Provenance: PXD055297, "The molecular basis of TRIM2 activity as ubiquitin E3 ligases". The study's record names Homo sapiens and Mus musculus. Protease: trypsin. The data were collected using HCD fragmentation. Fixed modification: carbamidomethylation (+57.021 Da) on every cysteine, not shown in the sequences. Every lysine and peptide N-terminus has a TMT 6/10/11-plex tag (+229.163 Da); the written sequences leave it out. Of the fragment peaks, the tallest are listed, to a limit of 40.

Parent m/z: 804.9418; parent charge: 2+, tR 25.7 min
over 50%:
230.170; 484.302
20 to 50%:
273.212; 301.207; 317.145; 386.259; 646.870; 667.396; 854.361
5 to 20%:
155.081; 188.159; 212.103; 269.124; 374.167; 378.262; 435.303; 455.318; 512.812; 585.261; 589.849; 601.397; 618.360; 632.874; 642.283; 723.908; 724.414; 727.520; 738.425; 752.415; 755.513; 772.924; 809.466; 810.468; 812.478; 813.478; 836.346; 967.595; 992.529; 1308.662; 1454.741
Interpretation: APKPDGPGGGPGGS (confidence 99%)
Calculated monoisotopic mass: 1607.8673 Da
Cleavages seen: 9 of 13
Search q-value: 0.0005
Specificity: one end was not made by the enzyme
Residues the ladder does not order: P2-K3, P4-D5, P7-G8, P11-G12
What each peak is:
230.170 tag ion
301.207 b1
317.145 y4
273.212 a1
646.870 b10²⁺
667.396 int(PKPD)
854.361 y11
967.595 b5
642.283 y9
755.513 b3
618.360 b9²⁺
455.318 int(PK)
1308.662 y13
724.414 int(PKPDG)
374.167 y5
723.908 b12²⁺
585.261 y8
269.124 int(GPGG)
212.103 int(GPG)
155.081 int(GP)
589.849 b8²⁺
727.520 a3
752.415 b13²⁺
836.346 y11-H2O